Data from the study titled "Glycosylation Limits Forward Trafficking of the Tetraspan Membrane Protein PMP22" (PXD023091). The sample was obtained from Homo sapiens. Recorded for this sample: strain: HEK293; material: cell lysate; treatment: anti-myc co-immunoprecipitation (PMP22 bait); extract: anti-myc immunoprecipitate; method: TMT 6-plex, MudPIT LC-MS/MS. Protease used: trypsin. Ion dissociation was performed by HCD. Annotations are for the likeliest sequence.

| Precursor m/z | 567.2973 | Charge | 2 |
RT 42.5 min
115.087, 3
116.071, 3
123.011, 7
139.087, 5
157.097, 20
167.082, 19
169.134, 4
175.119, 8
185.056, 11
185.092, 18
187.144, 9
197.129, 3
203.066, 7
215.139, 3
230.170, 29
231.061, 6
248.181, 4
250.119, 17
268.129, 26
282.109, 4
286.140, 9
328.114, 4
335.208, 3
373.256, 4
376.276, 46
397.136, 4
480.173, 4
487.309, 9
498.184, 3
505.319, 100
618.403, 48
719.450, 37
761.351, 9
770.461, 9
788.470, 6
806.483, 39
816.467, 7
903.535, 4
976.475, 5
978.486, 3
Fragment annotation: internal-PS-CO = 157.097, internal-PS-H2O = 167.082, internal-PS = 185.092, internal-TI-CO = 187.144, internal-TI-H2O = 197.129, a2 = 203.066, internal-TI = 215.139, whole tag = 230.170, b2 = 231.061, internal-PST-H2O = 268.129, internal-PST = 286.140, b3 = 328.114, y1 = 376.276, b4-H2O = 397.136, y2-H2O = 487.309, b5-H2O = 498.184, y2 = 505.319, y3 = 618.403, y4 = 719.450, y5-H2O = 788.470, y5 = 806.483, y6 = 903.535
Possible sequences:
#1 DDPSTIEK(tmt) (prob. 0.99)
PTMs: a TMT 6/10/11-plex tag on K8
Precursor mass error: -1.3 ppm
Cleavages seen: 6 of 7
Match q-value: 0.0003
Neutral mass: 1132.580 Da
Order not shown by the fragments: none